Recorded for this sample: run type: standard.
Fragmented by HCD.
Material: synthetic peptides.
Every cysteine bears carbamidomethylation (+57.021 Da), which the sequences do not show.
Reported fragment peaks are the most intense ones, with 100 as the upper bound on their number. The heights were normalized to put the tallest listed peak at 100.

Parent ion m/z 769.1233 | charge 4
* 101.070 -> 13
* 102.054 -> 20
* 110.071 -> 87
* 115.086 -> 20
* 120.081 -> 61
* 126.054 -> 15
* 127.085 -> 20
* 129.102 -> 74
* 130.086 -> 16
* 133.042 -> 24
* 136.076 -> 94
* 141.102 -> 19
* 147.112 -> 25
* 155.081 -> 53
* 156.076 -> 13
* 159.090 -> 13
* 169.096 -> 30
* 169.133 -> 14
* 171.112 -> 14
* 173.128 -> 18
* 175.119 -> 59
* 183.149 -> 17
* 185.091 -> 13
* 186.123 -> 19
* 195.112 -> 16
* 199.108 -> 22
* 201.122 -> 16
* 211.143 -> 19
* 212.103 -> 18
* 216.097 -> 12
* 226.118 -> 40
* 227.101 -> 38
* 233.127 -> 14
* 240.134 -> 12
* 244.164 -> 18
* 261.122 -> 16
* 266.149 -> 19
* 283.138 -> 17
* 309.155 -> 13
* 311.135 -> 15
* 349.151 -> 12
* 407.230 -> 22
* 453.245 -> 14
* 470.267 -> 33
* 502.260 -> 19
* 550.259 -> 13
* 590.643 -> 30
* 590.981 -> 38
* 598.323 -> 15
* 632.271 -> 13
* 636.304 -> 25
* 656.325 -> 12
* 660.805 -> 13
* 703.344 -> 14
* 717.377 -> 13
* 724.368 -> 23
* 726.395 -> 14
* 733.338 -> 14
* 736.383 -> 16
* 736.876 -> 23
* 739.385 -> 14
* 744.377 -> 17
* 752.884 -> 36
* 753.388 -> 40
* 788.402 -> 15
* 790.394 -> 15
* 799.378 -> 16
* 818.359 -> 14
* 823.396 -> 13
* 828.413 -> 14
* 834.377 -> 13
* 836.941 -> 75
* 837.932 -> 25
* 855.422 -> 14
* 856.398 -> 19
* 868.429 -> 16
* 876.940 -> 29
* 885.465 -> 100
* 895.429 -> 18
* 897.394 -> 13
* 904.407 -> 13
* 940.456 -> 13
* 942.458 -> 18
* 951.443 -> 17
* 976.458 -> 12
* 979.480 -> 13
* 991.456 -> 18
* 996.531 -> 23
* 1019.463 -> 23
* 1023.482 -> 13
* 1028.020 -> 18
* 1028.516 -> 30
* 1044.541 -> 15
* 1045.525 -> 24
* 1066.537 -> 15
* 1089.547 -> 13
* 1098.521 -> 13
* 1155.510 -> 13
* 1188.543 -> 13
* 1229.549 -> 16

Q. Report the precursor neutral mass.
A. The expression (m/z − 1.00728) × 4 evaluates to 3072.464 Da.

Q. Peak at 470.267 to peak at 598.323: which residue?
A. A difference of 128.056 is observed; it matches glutamine (Q), residue mass 128.059.

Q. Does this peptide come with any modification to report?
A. None to report.

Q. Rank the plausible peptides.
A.
  PPPESQYGYPGMPPAPQGRAPYHQPPTR (firm, 99%)

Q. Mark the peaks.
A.
101.070,imm(Q)
102.054,imm(E)
110.071,imm(H)
136.076,imm(Y)
175.119,y1+
195.112,b2+
266.149,int(PPA)
283.138,int(PQG)
349.151,int(QYG)
453.245,y4-NH3+
470.267,y4+
502.260,y13+++
590.643,y16+++
590.981,y16+++ isotope
598.323,y5+
636.304,b6+
717.377,y6-H2O+
744.377,y13-NH3++
752.884,y13++
753.388,y13++ isotope
788.402,y14++
799.378,b7+
828.413,y15-NH3++
836.941,y15++
856.398,b8+
876.940,y16-NH3++
885.465,y16++
942.458,y17-NH3++
979.480,y18++
991.456,a9+
1019.463,b9+
1028.020,y19++
1028.516,y19++ isotope
1066.537,y9+
1155.510,b11-H2O+
1229.549,b23-H2O++

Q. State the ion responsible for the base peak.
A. At m/z 885.465: y16++, corresponding to the last 16 residues (PPAPQGRAPYHQPPTR), charge 2+.

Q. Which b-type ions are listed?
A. b2, b6, b7, b8 and b9.

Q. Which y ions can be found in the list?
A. y1, y4, y5, y9, y13, y14, y15, y16, y18 and y19.